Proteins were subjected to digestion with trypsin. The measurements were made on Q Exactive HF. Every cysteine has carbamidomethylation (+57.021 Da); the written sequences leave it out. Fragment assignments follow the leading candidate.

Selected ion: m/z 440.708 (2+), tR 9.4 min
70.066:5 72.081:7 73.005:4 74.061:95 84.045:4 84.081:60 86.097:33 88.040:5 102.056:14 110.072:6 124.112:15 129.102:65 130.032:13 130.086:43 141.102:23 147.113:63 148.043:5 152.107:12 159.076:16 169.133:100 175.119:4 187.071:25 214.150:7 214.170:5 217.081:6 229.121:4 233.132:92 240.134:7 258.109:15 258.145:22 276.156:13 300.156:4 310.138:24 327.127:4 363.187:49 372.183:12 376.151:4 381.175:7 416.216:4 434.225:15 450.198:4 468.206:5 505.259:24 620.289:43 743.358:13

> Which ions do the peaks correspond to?
84.045  imm E-H2O
84.081  imm K-NH3
86.097  imm L/I
88.040  imm D
102.056  imm E
129.102  y1-H2O+
130.086  y1-NH3+
147.113  y1+
159.076  int AS
187.071  int DA
217.081  int SE
229.121  int ID
233.132  a2+
258.109  int DAA
258.145  y2-H2O+
276.156  y2+
300.156  int IDA
363.187  y3+
376.151  b3+
416.216  y4-H2O+
434.225  y4+
505.259  y5+
620.289  y6+

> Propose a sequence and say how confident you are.
M(+15.99)IDAASEK
Posterior probability: 99%
Could also be: none in contention